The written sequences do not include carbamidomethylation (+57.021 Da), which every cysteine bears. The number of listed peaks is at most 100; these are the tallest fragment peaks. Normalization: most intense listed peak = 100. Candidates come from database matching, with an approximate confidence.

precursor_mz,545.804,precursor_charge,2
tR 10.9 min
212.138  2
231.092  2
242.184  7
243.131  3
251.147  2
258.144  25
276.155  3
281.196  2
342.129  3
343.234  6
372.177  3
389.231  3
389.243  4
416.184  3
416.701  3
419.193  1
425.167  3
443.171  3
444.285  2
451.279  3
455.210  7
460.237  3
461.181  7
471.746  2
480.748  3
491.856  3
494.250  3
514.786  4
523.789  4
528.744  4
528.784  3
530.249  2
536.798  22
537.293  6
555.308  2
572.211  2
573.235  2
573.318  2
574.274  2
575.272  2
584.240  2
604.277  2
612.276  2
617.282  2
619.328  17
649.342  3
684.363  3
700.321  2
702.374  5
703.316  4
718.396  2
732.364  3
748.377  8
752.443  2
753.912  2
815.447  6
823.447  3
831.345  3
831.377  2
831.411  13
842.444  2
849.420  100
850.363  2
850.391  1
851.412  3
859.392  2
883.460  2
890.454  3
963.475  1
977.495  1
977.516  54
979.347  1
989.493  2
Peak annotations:
mz,ion
276.155,y2 +EK
389.243,y3 +I
619.328,y5 +TE
748.377,y6 +E
849.420,y7 +T
977.516,y8 +K
242.184,b2 +IK
343.234,b3 +T
573.318,b5 +ET
702.374,b6 +E
815.447,b7 +I
258.144,y2-H2O
831.411,y7-H2O
416.701,y7-NH3 2+
480.748,y8-NH3 2+
555.308,b5-H2O
684.363,b6-H2O
536.798,precursor-H2O 2+
537.293,precursor-NH3 2+
372.177,internal EIE
460.237,internal KTET
Proposed peptide: IKTETEIEK (confidence 0.99)
Cleavages seen: 7 of 8 | Protein match: Protein involved in gliding motility SprD (SAMN05444388_108159, A0A1M5RII7) | Residues: 1390-1398 | Species: Flavobacterium johnsoniae | Precursor neutral mass: 1089.593 Da | Residues the ladder does not order: E8-K9

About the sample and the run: The sample derives from Flavobacterium johnsoniae. Sample details: medium: CYE medium. Proteins were proteolysed with trypsin. For these measurements the instrument was timsTOF Pro.